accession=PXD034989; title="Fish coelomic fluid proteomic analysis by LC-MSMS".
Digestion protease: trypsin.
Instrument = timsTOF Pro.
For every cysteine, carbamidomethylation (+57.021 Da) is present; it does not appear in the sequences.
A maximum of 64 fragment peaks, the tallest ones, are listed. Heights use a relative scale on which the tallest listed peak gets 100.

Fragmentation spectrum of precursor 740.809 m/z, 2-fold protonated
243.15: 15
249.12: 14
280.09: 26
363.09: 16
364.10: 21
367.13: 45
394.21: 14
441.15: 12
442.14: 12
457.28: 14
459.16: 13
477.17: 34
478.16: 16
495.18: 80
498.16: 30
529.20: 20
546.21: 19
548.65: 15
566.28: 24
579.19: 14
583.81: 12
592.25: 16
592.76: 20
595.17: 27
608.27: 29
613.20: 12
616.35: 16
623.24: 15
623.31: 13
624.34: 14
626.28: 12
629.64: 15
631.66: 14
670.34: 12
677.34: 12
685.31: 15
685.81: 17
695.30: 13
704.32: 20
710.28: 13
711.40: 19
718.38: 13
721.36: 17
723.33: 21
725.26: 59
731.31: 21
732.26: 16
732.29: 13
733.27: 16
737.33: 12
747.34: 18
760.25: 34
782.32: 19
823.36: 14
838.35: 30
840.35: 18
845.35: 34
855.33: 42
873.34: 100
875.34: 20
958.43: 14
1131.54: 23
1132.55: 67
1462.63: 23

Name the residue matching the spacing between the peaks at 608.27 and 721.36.
gap=113.09; residue=leucine or isoleucine (L/I); residue mass=113.08

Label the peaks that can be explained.
280.09 y2, 367.13 y3, 495.18 y4, 608.27 y5, 721.36 y6, 363.09 b3, 613.20 b5, 760.25 b6, 873.34 b7, 477.17 y4-H2O, 478.16 y4-NH3, 704.32 y6-NH3, 595.17 b5-H2O, 855.33 b7-H2O, 732.26 a6, 845.35 a7, 732.29 precursor-NH3 2+

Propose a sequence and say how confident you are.
CSDYSFLIQSTC [near certain]

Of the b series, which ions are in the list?
b3, b5, b6 and b7.

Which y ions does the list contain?
y2, y3, y4, y5 and y6.

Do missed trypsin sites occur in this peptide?
Missed cleavages: none.